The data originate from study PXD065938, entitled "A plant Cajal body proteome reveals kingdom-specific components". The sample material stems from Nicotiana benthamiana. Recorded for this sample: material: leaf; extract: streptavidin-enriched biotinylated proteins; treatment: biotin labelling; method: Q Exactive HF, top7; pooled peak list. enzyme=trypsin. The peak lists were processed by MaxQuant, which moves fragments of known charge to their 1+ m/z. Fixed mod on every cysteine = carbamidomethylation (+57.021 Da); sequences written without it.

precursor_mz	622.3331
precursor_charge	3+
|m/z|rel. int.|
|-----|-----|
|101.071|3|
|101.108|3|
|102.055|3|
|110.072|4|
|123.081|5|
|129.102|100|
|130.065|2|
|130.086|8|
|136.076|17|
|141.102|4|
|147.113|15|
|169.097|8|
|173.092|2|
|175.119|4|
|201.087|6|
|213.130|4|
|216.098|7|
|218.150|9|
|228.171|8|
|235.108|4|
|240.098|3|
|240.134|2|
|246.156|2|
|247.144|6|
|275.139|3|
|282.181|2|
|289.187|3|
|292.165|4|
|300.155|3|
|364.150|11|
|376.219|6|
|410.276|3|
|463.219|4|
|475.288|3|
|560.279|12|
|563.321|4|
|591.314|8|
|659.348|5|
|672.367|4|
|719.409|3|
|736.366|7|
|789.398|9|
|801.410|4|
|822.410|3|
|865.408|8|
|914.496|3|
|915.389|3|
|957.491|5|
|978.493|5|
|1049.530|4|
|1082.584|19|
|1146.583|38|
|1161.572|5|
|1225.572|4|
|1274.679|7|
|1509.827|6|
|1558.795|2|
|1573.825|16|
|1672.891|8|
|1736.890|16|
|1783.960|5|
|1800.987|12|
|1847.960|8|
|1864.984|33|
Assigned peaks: a_1 (101.108) | Imm-E (102.055) | y_1-H2O (129.102) | y_1-NH3 (130.086) | Imm-Y (136.076) | y_1 (147.113) | y_2 (218.150) | b_2-NH3 (275.139) | int PAL (282.181) | y_3 (289.187) | b_2 (292.165) | int AEV (300.155) | int YAE (364.150) | y_4 (376.219) | int KPAL (410.276) | int YAEV (463.219) | y_5 (475.288) | a_5 (563.321) | b_5 (591.314) | y_7-CH4SO (672.367) | b_6 (719.409) | y_7 (736.366) | y_8-CH4SO (801.410) | y_8 (865.408) | y_9-CH4SO (914.496) | y_9 (978.493) | y_10 (1049.530) | y_11-CH4SO (1082.584) | y_11 (1146.583) | y_12 (1274.679) | y_15-CH4SO (1509.827) | b_14-H2O (1558.795) | y_15 (1573.825) | y_16-CH4SO (1672.891) | y_16 (1736.890) | precursor (1864.984)
First choice: KYAEVKPALENM(ox)VSAAK
Est. probability: 99%
Precursor mass error: +0.6 ppm
Explained intensity: 73%
Bond coverage: 13 of 16
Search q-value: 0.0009
Measured neutral mass: 1863.977 Da
Order not fixed by the main ion series: A3-V5, N11-M12